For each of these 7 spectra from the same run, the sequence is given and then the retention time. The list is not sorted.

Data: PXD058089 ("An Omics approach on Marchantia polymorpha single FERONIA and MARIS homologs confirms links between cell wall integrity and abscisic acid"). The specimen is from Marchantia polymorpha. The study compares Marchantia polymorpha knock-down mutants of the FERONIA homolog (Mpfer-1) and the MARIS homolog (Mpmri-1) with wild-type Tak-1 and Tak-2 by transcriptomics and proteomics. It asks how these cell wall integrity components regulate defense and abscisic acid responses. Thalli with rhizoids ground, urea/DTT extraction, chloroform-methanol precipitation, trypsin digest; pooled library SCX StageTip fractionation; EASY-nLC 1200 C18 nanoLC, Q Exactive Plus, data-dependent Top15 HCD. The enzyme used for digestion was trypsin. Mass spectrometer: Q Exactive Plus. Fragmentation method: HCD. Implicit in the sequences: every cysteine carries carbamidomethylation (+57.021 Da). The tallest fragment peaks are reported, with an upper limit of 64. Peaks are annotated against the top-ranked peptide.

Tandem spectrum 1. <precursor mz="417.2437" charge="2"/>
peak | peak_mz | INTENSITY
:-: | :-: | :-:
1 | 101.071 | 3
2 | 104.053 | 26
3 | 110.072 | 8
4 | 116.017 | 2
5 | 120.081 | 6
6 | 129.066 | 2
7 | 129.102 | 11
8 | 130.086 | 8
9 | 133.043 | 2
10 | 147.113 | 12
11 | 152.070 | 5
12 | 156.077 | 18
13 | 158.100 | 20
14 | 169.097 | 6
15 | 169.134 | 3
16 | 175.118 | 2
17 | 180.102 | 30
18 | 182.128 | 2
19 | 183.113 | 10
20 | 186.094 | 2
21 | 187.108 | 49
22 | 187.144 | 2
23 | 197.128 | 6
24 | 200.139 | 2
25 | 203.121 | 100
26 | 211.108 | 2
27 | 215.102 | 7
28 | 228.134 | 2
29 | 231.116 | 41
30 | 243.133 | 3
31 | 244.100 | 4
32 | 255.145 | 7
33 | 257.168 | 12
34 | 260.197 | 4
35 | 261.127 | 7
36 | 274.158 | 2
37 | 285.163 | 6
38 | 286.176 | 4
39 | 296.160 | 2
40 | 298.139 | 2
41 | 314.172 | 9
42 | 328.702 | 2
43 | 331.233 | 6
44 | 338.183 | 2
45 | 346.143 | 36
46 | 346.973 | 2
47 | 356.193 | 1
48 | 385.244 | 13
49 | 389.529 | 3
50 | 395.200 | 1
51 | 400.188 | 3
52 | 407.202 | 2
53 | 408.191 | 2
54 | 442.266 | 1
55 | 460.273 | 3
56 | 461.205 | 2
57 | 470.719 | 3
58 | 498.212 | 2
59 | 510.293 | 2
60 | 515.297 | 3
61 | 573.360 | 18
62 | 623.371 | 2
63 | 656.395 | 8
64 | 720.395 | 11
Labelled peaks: 104.05: Imm-M, 573.36: y5, 385.24: prec-CH4SO^2, 147.11: y1, 720.40: y6, 129.10: y1-H2O, 130.09: y1-NH3, 656.40: y6-CH4SO, 261.13: b2, 197.13: b2-CH4SO, 331.23: y3, 260.20: y2, 460.27: y4, 623.37: b6-CH4SO, 510.29: b5-CH4SO, 442.27: y4-H2O
Peptide candidates: {"LM(+15.99)LEALK": "secure, 99%"}
Retention time: 54.8 min

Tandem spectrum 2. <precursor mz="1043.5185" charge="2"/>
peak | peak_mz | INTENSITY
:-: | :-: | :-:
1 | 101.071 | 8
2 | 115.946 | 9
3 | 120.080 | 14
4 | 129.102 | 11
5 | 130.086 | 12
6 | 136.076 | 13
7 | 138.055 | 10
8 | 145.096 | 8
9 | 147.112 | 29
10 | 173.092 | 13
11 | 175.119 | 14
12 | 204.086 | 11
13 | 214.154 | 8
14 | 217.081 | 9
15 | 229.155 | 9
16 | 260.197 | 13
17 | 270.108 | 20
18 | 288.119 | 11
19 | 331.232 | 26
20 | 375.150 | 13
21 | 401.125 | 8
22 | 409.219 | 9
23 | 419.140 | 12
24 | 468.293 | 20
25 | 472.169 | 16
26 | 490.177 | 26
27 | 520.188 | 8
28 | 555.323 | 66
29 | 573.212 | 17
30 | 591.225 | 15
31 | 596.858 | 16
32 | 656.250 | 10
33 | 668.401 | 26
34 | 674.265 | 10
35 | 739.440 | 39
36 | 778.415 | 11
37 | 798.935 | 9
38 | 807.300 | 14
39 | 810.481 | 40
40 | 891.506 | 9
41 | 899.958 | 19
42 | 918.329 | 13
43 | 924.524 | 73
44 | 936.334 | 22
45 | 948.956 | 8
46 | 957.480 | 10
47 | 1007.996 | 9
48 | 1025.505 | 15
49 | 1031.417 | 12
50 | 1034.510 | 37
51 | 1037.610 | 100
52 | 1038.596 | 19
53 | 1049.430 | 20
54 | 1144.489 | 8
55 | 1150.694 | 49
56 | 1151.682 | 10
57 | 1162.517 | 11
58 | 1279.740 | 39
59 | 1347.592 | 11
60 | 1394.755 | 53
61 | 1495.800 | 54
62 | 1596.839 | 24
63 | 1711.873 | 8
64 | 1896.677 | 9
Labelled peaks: 1037.61: y10, 924.52: y9, 555.32: y5, 1495.80: y14, 1394.76: y13, 1150.69: y11, 810.48: y8, 739.44: y7, 1279.74: y12, 1034.51: prec-H2O^2, 147.11: y1, 668.40: y6, 490.18: b5, 331.23: y3, 1596.84: y15, 936.33: b9, 468.29: y4, 270.11: b3-H2O, 1049.43: b10, 899.96: y17^2, 573.21: b6-H2O, 472.17: b5-H2O, 591.23: b6, 807.30: b8, 260.20: y2, 375.15: b4, 918.33: b9-H2O, 173.09: b2, 1031.42: b10-H2O, 130.09: y1-NH3, 419.14: int(TDSD), 129.10: y1-H2O, 288.12: b3, 1162.52: b11, 1347.59: b13, 674.27: b7-H2O, 957.48: y18^2, 409.22: int(AISH), 798.94: y15^2, 217.08: int(TD), 1008.00: y19^2, 1144.49: b11-H2O, 1711.87: y16, 948.96: y18-NH3^2, 145.10: a2
Peptide candidates: {"ATDSDTTDEILNAAISHALK": "secure, 99%"}
Retention time: 87.9 min

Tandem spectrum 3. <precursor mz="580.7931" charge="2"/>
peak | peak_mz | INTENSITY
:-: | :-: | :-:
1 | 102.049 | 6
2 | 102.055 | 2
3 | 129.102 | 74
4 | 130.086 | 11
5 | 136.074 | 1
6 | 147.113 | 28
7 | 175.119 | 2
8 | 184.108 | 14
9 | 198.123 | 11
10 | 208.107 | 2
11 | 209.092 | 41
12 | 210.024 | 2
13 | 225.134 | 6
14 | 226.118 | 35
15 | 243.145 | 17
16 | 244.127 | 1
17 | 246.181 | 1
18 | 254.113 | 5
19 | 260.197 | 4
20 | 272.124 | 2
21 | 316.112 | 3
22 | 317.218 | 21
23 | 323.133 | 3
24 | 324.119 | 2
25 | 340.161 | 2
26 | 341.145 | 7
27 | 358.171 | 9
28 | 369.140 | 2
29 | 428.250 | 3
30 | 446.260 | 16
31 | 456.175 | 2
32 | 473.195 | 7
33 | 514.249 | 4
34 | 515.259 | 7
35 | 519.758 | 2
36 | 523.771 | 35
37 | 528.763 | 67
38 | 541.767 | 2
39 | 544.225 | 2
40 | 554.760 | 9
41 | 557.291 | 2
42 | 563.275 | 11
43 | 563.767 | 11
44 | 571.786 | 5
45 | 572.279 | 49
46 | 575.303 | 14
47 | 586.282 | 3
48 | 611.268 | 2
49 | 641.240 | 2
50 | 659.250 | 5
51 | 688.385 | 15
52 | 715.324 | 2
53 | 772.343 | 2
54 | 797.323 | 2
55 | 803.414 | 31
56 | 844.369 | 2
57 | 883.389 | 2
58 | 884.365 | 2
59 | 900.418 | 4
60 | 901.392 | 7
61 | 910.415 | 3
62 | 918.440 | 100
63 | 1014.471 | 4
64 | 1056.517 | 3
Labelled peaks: 918.44: y8, 129.10: y1-H2O, 572.28: prec-NH3^2, 226.12: b2-NH3, 523.77: y9^2, 803.41: y7, 147.11: y1, 317.22: y3, 243.15: b2, 446.26: y4, 688.39: y6, 575.30: y5, 130.09: y1-NH3, 358.17: b3, 901.39: b8, 341.15: b3-NH3, 473.20: b4, 515.26: y9-NH3^2, 225.13: b2-H2O, 571.79: prec-H2O^2, 260.20: y2, 1014.47: b9, 586.28: b5, 428.25: y4-H2O, 316.11: int(EEG), 844.37: b7, 340.16: b3-H2O, 557.29: y5-H2O, 715.32: b6, 456.18: b4-NH3, 884.37: b8-NH3, 102.06: Imm-E, 244.13: int(KD)
Peptide candidates: {"NKDDIEEGLK": "secure, 99%"}
Retention time: 26.5 min

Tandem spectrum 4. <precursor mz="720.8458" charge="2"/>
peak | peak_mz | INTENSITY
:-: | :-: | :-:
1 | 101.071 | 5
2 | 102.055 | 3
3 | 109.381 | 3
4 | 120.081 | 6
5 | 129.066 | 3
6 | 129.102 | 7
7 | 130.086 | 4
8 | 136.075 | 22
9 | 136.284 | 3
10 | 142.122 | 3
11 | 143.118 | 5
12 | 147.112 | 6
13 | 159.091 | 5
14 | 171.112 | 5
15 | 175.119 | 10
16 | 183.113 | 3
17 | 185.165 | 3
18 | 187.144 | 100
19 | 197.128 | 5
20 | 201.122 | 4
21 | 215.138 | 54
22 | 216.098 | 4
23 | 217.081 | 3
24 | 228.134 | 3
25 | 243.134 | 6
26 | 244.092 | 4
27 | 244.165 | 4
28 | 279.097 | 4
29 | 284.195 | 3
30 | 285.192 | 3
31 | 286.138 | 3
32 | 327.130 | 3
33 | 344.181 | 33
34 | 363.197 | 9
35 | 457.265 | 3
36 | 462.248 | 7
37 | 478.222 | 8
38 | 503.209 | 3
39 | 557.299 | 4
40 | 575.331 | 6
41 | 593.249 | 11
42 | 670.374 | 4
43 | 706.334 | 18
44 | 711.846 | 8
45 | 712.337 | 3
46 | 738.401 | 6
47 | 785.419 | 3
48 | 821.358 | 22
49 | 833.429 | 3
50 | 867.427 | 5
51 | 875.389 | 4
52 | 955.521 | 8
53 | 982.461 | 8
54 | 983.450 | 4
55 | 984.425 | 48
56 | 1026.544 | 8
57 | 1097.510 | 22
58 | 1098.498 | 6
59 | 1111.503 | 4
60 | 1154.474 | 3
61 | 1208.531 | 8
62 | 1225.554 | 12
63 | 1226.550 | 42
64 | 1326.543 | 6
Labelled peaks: 187.14: a2, 215.14: b2, 984.43: y8, 1226.55: y10, 344.18: b3, 1097.51: y9, 821.36: y7, 136.08: Imm-Y, 706.33: y6, 593.25: y5, 175.12: y1, 363.20: y3, 711.85: prec-H2O^2, 1208.53: y10-H2O, 478.22: y4, 243.13: int(IE), 197.13: b2-H2O, 279.10: int(YD), 457.27: b4, 712.34: prec-NH3^2, 102.06: Imm-E
Peptide candidates: {"TIEIYDIDDSTR": "secure, 99%"}
Retention time: 73.7 min

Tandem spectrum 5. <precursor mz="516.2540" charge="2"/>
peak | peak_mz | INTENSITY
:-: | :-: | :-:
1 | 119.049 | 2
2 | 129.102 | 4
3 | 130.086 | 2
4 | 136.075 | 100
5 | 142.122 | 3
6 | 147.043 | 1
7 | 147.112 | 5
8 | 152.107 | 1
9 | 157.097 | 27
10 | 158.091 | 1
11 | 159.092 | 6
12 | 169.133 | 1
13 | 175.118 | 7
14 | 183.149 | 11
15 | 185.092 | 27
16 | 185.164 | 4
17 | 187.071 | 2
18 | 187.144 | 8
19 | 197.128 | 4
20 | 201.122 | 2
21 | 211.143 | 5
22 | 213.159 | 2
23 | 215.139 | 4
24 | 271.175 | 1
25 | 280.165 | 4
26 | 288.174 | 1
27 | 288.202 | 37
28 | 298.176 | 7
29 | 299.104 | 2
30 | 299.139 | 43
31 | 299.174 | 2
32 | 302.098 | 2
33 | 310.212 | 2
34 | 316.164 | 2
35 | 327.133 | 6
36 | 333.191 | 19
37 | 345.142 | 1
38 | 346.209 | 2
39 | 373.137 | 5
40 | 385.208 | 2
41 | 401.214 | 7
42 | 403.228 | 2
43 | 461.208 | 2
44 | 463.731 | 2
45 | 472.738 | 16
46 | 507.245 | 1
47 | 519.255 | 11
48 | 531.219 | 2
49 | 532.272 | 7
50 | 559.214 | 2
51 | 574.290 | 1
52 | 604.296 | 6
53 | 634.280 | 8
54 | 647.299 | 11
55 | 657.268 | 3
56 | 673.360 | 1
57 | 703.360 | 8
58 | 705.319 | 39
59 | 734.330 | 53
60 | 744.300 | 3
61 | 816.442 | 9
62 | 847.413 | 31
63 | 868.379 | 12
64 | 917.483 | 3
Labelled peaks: 734.33: y6, 288.20: y2, 847.41: y7, 157.10: a2, 185.09: b2, 472.74: y8^2, 647.30: y5, 298.18: b3, 532.27: y4, 175.12: y1, 280.17: b3-H2O, 657.27: int(PLSDED), 744.30: b7, 385.21: b4, 403.23: y3, 463.73: y8-H2O^2, 507.25: prec-H2O^2, 158.09: y1-NH3, 271.18: y2-NH3
Peptide candidates: {"SPLSDEDLR": "secure, 99%"}
Further peaks fit a co-eluting peptide: YYADGEWK/2 at m/z 516.23, with 147.11: y1, 327.13: b2, 333.19: y2, 519.26: y4, 634.28: y5, 705.32: y6, 868.38: y7
Retention time: 41.7 min

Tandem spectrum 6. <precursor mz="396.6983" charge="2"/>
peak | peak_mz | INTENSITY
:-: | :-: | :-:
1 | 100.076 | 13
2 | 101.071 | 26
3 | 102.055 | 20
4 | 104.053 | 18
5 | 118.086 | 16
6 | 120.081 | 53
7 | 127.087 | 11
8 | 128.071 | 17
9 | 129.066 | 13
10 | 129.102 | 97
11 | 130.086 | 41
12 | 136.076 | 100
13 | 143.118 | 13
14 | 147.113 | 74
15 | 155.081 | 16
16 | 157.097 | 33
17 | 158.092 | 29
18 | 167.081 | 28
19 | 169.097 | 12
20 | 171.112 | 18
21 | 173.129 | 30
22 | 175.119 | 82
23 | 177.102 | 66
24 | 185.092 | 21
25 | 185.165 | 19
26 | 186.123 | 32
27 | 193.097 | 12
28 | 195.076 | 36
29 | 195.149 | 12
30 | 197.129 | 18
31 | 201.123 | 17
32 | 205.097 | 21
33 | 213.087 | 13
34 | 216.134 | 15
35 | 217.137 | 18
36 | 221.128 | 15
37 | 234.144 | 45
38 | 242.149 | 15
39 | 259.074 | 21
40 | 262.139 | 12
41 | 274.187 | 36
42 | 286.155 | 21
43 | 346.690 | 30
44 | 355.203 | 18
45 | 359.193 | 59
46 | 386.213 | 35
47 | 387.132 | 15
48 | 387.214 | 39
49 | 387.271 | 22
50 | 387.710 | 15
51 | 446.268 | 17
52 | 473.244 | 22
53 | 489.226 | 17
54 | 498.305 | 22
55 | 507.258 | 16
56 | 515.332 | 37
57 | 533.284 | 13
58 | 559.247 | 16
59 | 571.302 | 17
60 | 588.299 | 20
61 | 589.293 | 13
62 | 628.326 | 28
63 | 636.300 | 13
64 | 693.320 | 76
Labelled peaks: 136.08: Imm-Y, 129.10: a2, 693.32: y6, 147.11: y1, 359.19: y3, 130.09: y1-NH3, 157.10: b2, 636.30: y5, 262.14: y2
Peptide candidates: {"VGYNPDK": "secure, 99%"}
Retention time: 15.5 min

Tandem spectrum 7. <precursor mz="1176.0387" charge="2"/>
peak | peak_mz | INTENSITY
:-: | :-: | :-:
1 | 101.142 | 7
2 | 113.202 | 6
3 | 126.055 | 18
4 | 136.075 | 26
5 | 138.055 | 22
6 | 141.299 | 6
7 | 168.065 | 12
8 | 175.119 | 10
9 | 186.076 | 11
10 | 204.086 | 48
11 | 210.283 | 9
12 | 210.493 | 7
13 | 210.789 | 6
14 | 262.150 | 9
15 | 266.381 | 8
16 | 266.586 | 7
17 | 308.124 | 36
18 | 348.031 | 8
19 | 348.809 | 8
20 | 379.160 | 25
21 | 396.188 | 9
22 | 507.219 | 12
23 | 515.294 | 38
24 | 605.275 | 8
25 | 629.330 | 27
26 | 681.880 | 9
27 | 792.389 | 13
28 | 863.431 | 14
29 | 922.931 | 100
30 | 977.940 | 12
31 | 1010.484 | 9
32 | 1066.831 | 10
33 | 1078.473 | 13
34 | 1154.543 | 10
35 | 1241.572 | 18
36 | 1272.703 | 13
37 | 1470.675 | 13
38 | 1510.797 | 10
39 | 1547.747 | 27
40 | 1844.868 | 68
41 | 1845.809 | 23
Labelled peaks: 922.93: y18^2, 1844.87: y18, 515.29: y5, 308.12: b3, 629.33: y6, 136.08: Imm-Y, 379.16: b4, 1241.57: y12, 863.43: y8, 1470.68: y14, 792.39: y7, 507.22: b5, 977.94: y19-H2O^2, 1154.54: y11, 175.12: y1, 262.15: y2
Peptide candidates: {"SGYAQPGGYTQSGSFAYNPGVSR": "secure, 99%"}
Retention time: 69.6 min